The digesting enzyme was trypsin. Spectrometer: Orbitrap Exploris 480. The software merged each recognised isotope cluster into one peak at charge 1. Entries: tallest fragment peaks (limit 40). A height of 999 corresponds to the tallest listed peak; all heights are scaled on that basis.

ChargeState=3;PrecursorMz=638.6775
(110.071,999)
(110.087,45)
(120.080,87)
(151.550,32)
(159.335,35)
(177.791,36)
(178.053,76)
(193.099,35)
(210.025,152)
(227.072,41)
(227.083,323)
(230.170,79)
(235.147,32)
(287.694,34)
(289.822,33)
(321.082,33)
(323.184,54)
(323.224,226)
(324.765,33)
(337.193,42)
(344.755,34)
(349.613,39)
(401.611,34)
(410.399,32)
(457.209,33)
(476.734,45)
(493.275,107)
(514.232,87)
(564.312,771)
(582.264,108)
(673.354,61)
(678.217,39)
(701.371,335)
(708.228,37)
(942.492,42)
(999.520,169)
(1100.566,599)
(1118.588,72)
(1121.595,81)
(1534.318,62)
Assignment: [+304.2071]-GMAHITGGGLTENVPR, 0.90
Modified residues: a TMTpro tag on the N-terminus; Mass error: -0.4 ppm; Intensity explained: 58%; Backbone bonds with an ion: 6 of 15; Neutral mass: 1913.011 Da
Assignments:
(110.071,999) "H immonium"
(110.087,45) "none"
(120.080,87) "none"
(151.550,32) "none"
(159.335,35) "none"
(177.791,36) "none"
(178.053,76) "none"
(193.099,35) "none"
(210.025,152) "none"
(227.072,41) "none"
(227.083,323) "none"
(230.170,79) "none"
(235.147,32) "none"
(287.694,34) "none"
(289.822,33) "none"
(321.082,33) "none"
(323.184,54) "none"
(323.224,226) "none"
(324.765,33) "none"
(337.193,42) "none"
(344.755,34) "none"
(349.613,39) "none"
(401.611,34) "none"
(410.399,32) "none"
(457.209,33) "none"
(476.734,45) "none"
(493.275,107) "b(2)"
(514.232,87) "none"
(564.312,771) "b(3)"
(582.264,108) "none"
(673.354,61) "none"
(678.217,39) "none"
(701.371,335) "b(4)"
(708.228,37) "none"
(942.492,42) "y(9)"
(999.520,169) "y(10)"
(1100.566,599) "y(11)"
(1118.588,72) "none"
(1121.595,81) "none"
(1534.318,62) "none"